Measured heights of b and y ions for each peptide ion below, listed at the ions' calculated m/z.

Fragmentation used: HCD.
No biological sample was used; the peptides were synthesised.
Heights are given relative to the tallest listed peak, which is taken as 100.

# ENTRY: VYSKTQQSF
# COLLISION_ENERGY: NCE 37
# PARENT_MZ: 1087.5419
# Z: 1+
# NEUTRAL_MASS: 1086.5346
mz 166.086 intensity 24 (y1)
mz 253.118 intensity 31 (y2)
mz 263.139 intensity 100 (b2)
mz 350.171 intensity 31 (b3)
mz 478.266 intensity 14 (b4)
mz 579.314 intensity 69 (b5)
mz 707.372 intensity 18 (b6)
//

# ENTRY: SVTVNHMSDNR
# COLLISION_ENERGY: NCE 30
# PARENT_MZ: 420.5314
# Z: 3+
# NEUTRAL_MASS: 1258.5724
mz 175.119 intensity 11 (y1)
mz 187.108 intensity 33 (b2)
mz 288.155 intensity 2 (b3)
mz 289.162 intensity 100 (y2)
mz 380.164 intensity 38 (y6(2+))
mz 404.189 intensity 5 (y3)
mz 437.185 intensity 54 (y7(2+))
mz 486.719 intensity 16 (y8(2+))
mz 491.221 intensity 44 (y4)
mz 537.243 intensity 68 (y9(2+))
mz 622.261 intensity 62 (y5)
mz 759.320 intensity 28 (y6)
mz 873.363 intensity 46 (y7)
//

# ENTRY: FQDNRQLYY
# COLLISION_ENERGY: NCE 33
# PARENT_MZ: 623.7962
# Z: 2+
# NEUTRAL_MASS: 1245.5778
mz 182.081 intensity 35 (y1)
mz 276.134 intensity 25 (b2)
mz 331.156 intensity 4 (b5(2+))
mz 345.145 intensity 37 (y2)
mz 391.161 intensity 5 (b3)
mz 395.186 intensity 29 (b6(2+))
mz 451.728 intensity 5 (b7(2+))
mz 661.305 intensity 21 (b5)
mz 742.388 intensity 6 (y5)
mz 789.364 intensity 56 (b6)
mz 856.431 intensity 35 (y6)
mz 902.448 intensity 94 (b7)
mz 971.458 intensity 100 (y7)
mz 1065.511 intensity 26 (b8)
mz 1099.517 intensity 14 (y8)
//